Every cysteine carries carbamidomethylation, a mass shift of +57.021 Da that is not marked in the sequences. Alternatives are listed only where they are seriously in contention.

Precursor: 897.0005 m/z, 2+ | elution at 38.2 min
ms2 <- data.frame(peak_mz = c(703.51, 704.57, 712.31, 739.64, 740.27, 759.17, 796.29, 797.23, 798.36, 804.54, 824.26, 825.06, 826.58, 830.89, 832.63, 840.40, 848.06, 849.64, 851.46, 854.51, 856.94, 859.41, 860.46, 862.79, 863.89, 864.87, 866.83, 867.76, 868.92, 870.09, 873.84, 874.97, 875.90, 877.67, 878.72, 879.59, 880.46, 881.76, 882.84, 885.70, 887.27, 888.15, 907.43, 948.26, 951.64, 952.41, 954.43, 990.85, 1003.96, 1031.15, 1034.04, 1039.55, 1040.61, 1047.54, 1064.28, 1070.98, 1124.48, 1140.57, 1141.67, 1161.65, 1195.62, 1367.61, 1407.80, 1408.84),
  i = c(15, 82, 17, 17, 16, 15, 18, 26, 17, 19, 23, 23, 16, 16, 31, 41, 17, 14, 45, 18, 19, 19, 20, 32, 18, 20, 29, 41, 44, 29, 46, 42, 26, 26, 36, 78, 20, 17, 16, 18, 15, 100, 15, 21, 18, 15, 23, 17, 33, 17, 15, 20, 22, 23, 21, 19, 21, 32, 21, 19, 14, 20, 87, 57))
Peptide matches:
1. EANAPGLTSGPRPLALTK 0.99
PTMs: none; Elemental formula: C78H133N23O25; Mass error: +1.2 ppm; Intensity explained: 26%; Protein match: Formylglycine-generating enzyme (Sumf1, Q8R0F3); Location: 71-88; Taxon: Mus musculus; Order not shown by the fragments: N3-A4, P5-L7, S9-K18
Labelled peaks:
704.57 → y14++
797.23 → y16++
832.63 → y17++
888.15 → p-H2O++
1039.55 → y10
1140.57 → y11
1141.67 → y11 iso1
1407.80 → y14
1408.84 → y14 iso1

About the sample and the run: Organism(s): Mus musculus. Sample conditions: material: pulmonary artery smooth muscle cells; treatment: hypoxia. Protein digestion was performed with trypsin. The peptides were measured on Orbitrap Fusion ETD. Expect fragment mass errors of up to 0.5 m/z.